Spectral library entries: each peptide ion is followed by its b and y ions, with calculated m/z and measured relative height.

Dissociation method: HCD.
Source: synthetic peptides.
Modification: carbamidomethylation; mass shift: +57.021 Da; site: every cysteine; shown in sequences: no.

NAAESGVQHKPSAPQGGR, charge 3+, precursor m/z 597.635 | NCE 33
186.087 406 <b2>, 257.124 240 <b3>,
385.201 53 <y8++>, 386.167 55 <b4>,
449.249 58 <y9++>, 514.273 176 <y5>,
517.778 94 <y10++>, 659.852 178 <y13++>,
703.368 575 <y14++>, 767.890 545 <y15++>,
769.395 849 <y8>, 803.408 999 <y16++>,
838.927 124 <y17++>, 897.490 91 <y9>,
1034.549 81 <y10>

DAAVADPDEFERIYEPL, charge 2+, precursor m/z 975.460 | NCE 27
132.102 64 <y1>, 187.071 130 <b2>,
229.155 999 <y2>, 258.108 523 <b3>,
357.177 313 <b4>, 358.197 39 <y3>,
428.214 100 <b5>, 543.241 68 <b6>,
658.791 17 <b12++>, 704.343 34 <y11++>,
715.333 9 <b13++>, 790.446 37 <y6>,
796.865 8 <b14++>, 861.386 7 <b15++>,
919.488 27 <y7>, 1066.557 35 <y8>,
1195.599 21 <y9>, 1310.626 15 <y10>,
1316.575 14 <b12>, 1407.679 211 <y11>,
1429.659 28 <b13>, 1522.706 37 <y12>,
1592.723 15 <b14>, 1593.743 37 <y13>,
1721.765 16 <b15>

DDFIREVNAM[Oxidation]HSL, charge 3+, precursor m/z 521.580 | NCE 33
110.071 874 <imm(H)>, 132.102 541 <y1>,
219.134 228 <y2>, 231.061 999 <b2>,
287.636 80 <y5++>, 324.161 26 <b5++>,
344.658 31 <y6++>, 356.193 596 <y3>,
378.130 223 <b3>, 388.682 72 <b6++>,
536.764 428 <y9++>, 574.265 285 <y5>,
593.306 692 <y10++>, 647.315 115 <b5>,
666.840 799 <y11++>, 688.308 384 <y6>,
724.354 116 <y12++>, 776.357 496 <b6>,
875.426 71 <b7>, 989.469 46 <b8>

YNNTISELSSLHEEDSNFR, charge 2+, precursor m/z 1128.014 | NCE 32
175.119 240 <y1>, 278.114 569 <b2>,
322.187 71 <y2>, 392.156 218 <b3>,
493.204 446 <b4>, 523.262 839 <y4>,
638.289 255 <y5>, 717.336 73 <y12++>,
767.332 362 <y6>, 825.374 218 <y14++>,
881.916 145 <y15++>, 896.374 456 <y7>,
989.461 139 <y17++>, 1033.433 973 <y8>,
1146.517 314 <y9>, 1233.549 399 <y10>,
1320.582 917 <y11>, 1359.654 87 <b12>,
1433.666 555 <y12>, 1488.697 82 <b13>,
1562.708 303 <y13>, 1649.740 999 <y14>,
1762.824 234 <y15>

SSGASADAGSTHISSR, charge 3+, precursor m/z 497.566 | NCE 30
175.071 424 <b2>, 175.119 162 <y1>,
232.093 257 <b3>, 300.167 102 <y5++>,
303.130 149 <b4>, 349.183 351 <y3>,
422.717 174 <y8++>, 458.236 585 <y9++>,
462.267 158 <y4>, 515.749 580 <y10++>,
551.268 613 <y11++>, 594.784 999 <y12++>,
599.326 236 <y5>, 630.302 335 <y13++>,
658.813 724 <y14++>, 700.374 142 <y6>,
787.406 114 <y7>, 844.427 426 <y8>,
915.464 146 <y9>, 1030.491 208 <y10>

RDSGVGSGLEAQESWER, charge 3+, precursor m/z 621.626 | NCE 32
175.119 224 <y1>, 286.643 21 <b6++>,
304.162 141 <y2>, 330.159 22 <b7++>,
358.670 54 <b8++>, 359.167 21 <b3>,
415.212 32 <b9++>, 416.189 55 <b4>,
453.209 15 <y7++>, 479.733 63 <b10++>,
490.241 167 <y3>, 515.252 247 <b11++>,
515.257 247 <b5>, 572.279 119 <b6>,
577.273 535 <y4>, 579.281 16 <b12++>,
643.802 27 <b13++>, 659.311 150 <b7>,
706.315 540 <y5>, 716.332 999 <b8>,
829.416 440 <b9>, 834.374 396 <y6>,
905.411 452 <y7>, 958.459 387 <b10>,
1029.496 126 <b11>, 1034.454 254 <y8>,
1157.555 27 <b12>

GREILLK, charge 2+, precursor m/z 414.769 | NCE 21
147.113 967 <y1>, 214.130 22 <b2>,
228.632 5 <b4++>, 260.197 302 <y2>,
285.174 70 <b5++>, 341.716 41 <b6++>,
343.172 43 <b3>, 373.281 44 <y3>,
456.257 117 <b4>, 486.365 35 <y4>,
569.341 609 <b5>, 615.408 28 <y5>,
682.425 999 <b6>

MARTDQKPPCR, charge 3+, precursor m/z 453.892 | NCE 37
175.119 227 <y1>, 265.131 170 <y4++>,
335.150 59 <y2>, 359.186 64 <b3>,
432.202 496 <y3>, 529.255 999 <y4>,
575.261 567 <b5>, 703.319 112 <b6>,
831.414 113 <b7>

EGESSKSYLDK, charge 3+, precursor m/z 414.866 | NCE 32
147.113 999 <y1>, 187.071 294 <b2>,
262.140 934 <y2>, 375.224 729 <y3>,
377.211 238 <y6++>, 420.727 321 <y7++>,
464.243 972 <y8++>, 538.287 192 <y4>,
557.275 276 <y10++>, 625.319 821 <y5>,
753.414 192 <y6>

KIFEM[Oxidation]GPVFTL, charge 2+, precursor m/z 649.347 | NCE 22
132.102 103 <y1>, 233.150 993 <y2>,
242.186 41 <b2>, 380.218 403 <y3>,
389.255 64 <b3>, 410.207 22 <b7++>,
459.741 98 <b8++>, 479.286 8 <y4>,
518.297 80 <b4>, 533.276 274 <b9++>,
576.339 33 <y5>, 583.799 999 <b10++>,
633.361 85 <y6>, 665.333 97 <b5>,
722.354 48 <b6>, 780.396 44 <y7>,
819.407 11 <b7>, 909.439 41 <y8>,
918.475 935 <b8>, 1056.507 38 <y9>,
1065.544 917 <b9>, 1166.591 127 <b10>

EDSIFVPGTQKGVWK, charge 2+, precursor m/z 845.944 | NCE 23
147.113 14 <y1>, 245.077 7 <b2>,
332.109 73 <b3>, 333.192 45 <y2>,
445.193 70 <b4>, 489.282 23 <y4>,
500.782 43 <y9++>, 550.317 20 <y10++>,
592.261 129 <b5>, 617.377 15 <y5>,
623.851 57 <y11++>, 680.393 25 <y12++>,
691.330 146 <b6>, 723.909 95 <y13++>,
745.436 15 <y6>, 772.891 5 <b14++>,
781.422 16 <y14++>, 788.383 5 <b7>,
903.505 25 <y8>, 1000.557 999 <y9>,
1099.626 112 <y10>, 1246.694 106 <y11>,
1358.695 21 <b13>, 1544.774 5 <b14>

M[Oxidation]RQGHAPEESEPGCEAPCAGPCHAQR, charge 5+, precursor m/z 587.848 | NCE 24
175.119 12 <y1>, 256.140 2 <y4++>,
303.178 7 <y2>, 304.144 3 <b2>,
313.645 6 <b5++>, 349.164 14 <b6++>,
374.215 17 <y3>, 380.501 3 <b10+++>,
384.682 12 <y6++>, 385.171 263 <y10+++>,
397.690 2 <b7++>, 408.850 42 <y11+++>,
413.193 25 <y7++>, 423.516 5 <b11+++>,
448.711 31 <y8++>, 451.864 2 <y12+++>,
455.867 8 <b12+++>, 462.211 22 <b8++>,
474.874 25 <b13+++>, 489.224 3 <b4>,
505.208 36 <y13+++>, 511.274 12 <y4>,
526.733 57 <b9++>, 528.217 26 <b14+++>,
528.727 72 <y9++>, 556.566 353 <y15+++>,
570.249 72 <b10++>, 571.232 43 <b15+++>,
577.253 999 <y10++>, 594.911 30 <b16+++>,
612.772 180 <y11++>, 627.261 31 <b17+++>,
634.770 688 <b11++>, 671.304 5 <y5>,
677.293 132 <y12++>, 683.296 15 <b12++>,
697.320 53 <b6>, 711.807 173 <b13++>,
746.970 4 <y20+++>, 757.308 60 <y13++>,
768.357 25 <y6>, 785.819 40 <y14++>,
791.822 56 <b14++>, 825.378 34 <y7>,
834.345 49 <y15++>, 835.343 21 <y23+++>,
856.344 95 <b15++>, 891.862 47 <b16++>,
896.416 36 <y8>, 1052.458 3 <b9>,
1056.446 7 <y9>, 1153.499 9 <y10>,
1268.532 9 <b11>

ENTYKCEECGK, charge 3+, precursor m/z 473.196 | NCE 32
147.113 351 <y1>, 204.134 321 <y2>,
364.165 585 <y3>, 391.644 200 <y6++>,
455.691 999 <y7++>, 493.208 311 <y4>,
537.223 217 <y8++>, 587.747 404 <y9++>,
622.250 278 <y5>, 782.281 703 <y6>,
910.376 160 <y7>

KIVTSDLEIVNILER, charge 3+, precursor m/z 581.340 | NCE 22
175.119 63 <y1>, 242.186 11 <b2>,
304.162 144 <y2>, 322.684 69 <b6++>,
322.690 69 <y5++>, 341.255 49 <b3>,
372.224 139 <y6++>, 417.246 422 <y3>,
428.766 112 <y7++>, 442.302 24 <b4>,
443.748 133 <b8++>, 493.287 24 <y8++>,
500.290 204 <b9++>, 530.330 184 <y4>,
549.824 169 <b10++>, 549.830 169 <y9++>,
606.845 128 <b11++>, 607.343 115 <y10++>,
644.361 999 <b6>, 644.373 999 <y5>,
663.387 116 <b12++>, 719.929 22 <b13++>,
743.441 500 <y6>, 757.445 150 <b7>,
856.525 165 <y7>, 886.488 723 <b8>,
985.568 58 <y8>, 999.572 445 <b9>,
1098.641 80 <b10>, 1212.683 73 <b11>,
1213.679 34 <y10>